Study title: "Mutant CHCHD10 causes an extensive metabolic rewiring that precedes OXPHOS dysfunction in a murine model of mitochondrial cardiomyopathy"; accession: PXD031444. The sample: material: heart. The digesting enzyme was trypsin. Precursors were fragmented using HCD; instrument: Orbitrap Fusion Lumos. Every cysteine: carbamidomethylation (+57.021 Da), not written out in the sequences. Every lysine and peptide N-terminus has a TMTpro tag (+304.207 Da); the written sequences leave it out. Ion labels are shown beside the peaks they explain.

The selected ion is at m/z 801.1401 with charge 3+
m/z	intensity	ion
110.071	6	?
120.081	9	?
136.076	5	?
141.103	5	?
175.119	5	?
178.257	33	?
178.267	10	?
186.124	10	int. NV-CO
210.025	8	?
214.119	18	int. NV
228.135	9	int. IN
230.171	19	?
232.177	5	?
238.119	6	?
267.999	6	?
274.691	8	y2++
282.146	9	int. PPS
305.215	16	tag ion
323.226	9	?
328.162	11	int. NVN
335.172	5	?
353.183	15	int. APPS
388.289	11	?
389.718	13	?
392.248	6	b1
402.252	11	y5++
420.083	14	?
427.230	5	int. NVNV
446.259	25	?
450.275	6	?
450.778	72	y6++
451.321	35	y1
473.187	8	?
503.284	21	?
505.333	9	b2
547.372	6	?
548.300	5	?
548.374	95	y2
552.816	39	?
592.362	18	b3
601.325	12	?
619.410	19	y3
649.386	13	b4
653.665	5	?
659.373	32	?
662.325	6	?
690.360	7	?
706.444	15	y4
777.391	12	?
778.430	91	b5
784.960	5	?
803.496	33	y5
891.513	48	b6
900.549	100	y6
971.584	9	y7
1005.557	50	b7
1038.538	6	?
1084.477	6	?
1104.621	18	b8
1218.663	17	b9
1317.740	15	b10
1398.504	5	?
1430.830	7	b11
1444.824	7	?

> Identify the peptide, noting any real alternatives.
SISGEINVNVIAPPSAPK (confidence 99%)

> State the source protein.
Titin (Ttn, A2ASS6), residues 15264 to 15281.

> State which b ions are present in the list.
b1, b2, b3, b4, b5, b6, b7, b8, b9, b10 and b11.

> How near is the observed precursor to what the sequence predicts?
Against the calculated m/z of 801.1364, the error is +4.6 ppm.